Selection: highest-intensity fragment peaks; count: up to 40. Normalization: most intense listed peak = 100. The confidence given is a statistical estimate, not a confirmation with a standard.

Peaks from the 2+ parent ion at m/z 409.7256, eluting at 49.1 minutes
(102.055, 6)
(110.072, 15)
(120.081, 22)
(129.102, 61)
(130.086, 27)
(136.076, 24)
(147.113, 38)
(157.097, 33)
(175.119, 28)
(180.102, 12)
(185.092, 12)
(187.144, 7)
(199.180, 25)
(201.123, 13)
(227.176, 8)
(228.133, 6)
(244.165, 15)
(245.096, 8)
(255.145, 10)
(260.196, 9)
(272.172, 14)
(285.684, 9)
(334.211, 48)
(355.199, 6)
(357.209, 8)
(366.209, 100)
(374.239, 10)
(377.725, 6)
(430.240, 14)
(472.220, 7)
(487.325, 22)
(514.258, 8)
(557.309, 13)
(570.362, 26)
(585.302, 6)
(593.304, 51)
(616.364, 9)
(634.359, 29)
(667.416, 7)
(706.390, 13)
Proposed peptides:
  SPM(ox)INLK: 99%
Elemental formula: C35H63N9O11S
Monoisotopic mass: 817.4368 Da
Matched intensity: 59%
Bonds covered: 6 of 6
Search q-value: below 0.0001
Residues whose order the peaks leave open: none
Annotation:
147.113	y1
260.196	y2
374.239	y3
487.325	y4
244.165	y4 2+
634.359	y5
366.209	y6 2+
185.092	b2
129.102	y1-H2O
130.086	y1-NH3
357.209	y3-NH3
570.362	y5-CH4SO
667.416	y6-CH4SO
334.211	y6-CH4SO 2+
157.097	a2
377.725	precursor-CH4SO 2+
472.220	internal PM(ox)IN
585.302	internal PM(ox)INL

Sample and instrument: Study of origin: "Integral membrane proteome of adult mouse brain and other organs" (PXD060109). Taxonomy: Mus musculus. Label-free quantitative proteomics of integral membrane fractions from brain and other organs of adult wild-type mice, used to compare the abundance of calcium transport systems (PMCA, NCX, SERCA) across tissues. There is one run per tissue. Experimental condition: genotype: wild type; material: kidney; extract: integral membrane fraction (carbonate-extracted); time: adult. Enzyme used for proteolysis: trypsin.